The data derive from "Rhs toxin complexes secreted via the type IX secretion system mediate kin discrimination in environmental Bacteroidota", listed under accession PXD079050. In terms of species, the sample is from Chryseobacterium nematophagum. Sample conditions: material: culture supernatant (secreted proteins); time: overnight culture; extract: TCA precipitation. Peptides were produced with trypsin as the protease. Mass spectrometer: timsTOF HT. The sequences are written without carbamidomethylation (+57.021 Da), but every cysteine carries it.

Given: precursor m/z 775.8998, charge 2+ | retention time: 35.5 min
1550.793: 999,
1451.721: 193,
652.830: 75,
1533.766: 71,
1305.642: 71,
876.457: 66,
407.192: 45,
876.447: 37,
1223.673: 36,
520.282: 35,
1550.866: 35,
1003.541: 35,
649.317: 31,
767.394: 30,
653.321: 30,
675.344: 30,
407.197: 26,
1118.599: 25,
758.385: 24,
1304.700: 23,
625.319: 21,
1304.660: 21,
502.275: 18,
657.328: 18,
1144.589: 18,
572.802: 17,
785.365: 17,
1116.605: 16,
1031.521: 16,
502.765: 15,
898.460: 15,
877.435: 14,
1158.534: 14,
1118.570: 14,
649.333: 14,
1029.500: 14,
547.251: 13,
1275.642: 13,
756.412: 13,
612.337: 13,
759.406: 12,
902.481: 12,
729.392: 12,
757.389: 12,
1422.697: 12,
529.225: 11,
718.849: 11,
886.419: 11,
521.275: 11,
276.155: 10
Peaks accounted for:
- 276.16: y2
- 407.20: y3
- 520.28: y4
- 649.32: y5
- 876.45: y7
- 1118.60: y9
- 1304.66: y11
- 652.83: y11²⁺
- 1451.72: y12
- 547.25: b5
- 675.34: b6
- 902.48: b8
- 1031.52: b9
- 1144.59: b10
- 572.80: b10²⁺
- 1275.64: b11
- 502.28: y4-H2O
- 657.33: b6-H2O
- 756.41: b7-H2O
- 757.39: b7-NH3
- 1116.61: a10
- 767.39: p-NH3²⁺
- 1550.79: p
Sequences that fit:
1. VFGENKVQELMEK	0.99
PTMs: none
Precursor mass error: +2.6 ppm
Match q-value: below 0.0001
Neutral mass: 1549.785 Da